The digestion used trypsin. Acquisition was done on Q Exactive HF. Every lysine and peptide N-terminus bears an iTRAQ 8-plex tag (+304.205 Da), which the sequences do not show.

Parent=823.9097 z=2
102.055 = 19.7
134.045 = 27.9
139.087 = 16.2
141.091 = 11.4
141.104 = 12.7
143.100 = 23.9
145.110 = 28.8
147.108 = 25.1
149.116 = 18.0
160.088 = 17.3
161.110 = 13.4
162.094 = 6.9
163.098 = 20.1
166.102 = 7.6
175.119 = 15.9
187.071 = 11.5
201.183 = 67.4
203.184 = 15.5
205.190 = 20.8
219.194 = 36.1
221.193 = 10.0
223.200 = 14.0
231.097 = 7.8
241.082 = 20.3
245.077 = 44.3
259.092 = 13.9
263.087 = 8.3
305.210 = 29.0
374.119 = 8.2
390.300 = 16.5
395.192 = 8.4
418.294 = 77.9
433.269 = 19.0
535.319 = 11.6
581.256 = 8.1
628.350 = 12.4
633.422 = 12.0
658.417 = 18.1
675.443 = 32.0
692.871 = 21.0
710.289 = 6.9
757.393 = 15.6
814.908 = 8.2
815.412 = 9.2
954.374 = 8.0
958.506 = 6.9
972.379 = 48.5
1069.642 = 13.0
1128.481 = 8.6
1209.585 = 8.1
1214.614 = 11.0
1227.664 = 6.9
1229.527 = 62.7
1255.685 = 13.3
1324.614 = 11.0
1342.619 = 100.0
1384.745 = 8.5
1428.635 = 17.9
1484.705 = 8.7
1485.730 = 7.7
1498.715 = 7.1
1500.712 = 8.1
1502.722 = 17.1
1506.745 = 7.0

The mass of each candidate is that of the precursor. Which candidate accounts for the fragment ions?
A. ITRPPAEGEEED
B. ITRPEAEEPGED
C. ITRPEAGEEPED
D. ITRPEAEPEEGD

Best fit: A

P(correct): 99%
Ions assigned: 102.055 is E immonium; 134.045 is y1; 245.077 is y2-H2O; 263.087 is y2; 305.210 is cleaved tag; 374.119 is y3-H2O; 390.300 is a1; 395.192 is int PPAE; 418.294 is b1; 535.319 is b7++; 581.256 is int PPAEGE; 628.350 is b9++; 658.417 is b3-NH3; 675.443 is b3; 692.871 is b10++; 757.393 is b11++; 814.908 is precursor-H2O++; 815.412 is precursor-H2O++ isotope; 954.374 is y9-H2O; 972.379 is y9; 1128.481 is y10; 1229.527 is y11; 1255.685 is b9; 1384.745 is b10